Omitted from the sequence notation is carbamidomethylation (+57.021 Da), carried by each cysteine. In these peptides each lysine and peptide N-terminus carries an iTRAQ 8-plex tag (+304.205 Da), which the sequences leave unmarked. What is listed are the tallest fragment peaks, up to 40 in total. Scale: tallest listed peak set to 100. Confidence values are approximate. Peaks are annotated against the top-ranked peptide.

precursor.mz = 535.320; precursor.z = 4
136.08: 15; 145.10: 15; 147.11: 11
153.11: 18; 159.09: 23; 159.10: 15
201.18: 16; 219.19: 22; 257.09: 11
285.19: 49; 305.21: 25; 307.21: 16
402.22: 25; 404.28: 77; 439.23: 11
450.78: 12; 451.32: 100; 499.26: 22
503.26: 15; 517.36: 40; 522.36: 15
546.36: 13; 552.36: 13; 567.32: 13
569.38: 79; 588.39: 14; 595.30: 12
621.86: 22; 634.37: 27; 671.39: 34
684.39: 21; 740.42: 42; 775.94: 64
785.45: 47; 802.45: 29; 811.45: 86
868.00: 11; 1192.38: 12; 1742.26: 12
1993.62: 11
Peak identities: 569.38 y5 | 285.19 y5++ | 684.39 y6 +D | 740.42 y13++ | 775.94 y14++ +A | 811.45 y15++ +A | 868.00 y16++ +I | 404.28 b1 +V | 517.36 b2 +I | 588.39 b3 +A | 621.86 b9++ | 671.39 b10++ +V | 785.45 b12++ +LD | 802.45 y15-H2O++
Best candidate: VIAATNRPDVLDPALLR
Certainty: very strong, 99%
PTMs: only the fixed ones
Elemental formula: C88[13C]7H164N27[15N]O27
Theoretical neutral mass: 2137.2526 Da
Matched intensity: 55%
Bond coverage: 8 of 16
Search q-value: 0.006
Protein's organism: Phaeodactylum tricornutum

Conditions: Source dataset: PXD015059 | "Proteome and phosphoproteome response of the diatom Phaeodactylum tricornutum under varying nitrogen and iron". Sample from Phaeodactylum tricornutum. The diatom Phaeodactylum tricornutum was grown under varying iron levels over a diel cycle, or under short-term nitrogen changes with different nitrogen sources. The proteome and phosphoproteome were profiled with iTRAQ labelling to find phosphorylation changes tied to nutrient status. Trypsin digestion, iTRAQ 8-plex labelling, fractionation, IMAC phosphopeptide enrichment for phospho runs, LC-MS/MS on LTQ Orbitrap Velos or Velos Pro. Peptides were produced with trypsin as the protease. Spectrometer: LTQ Orbitrap Velos.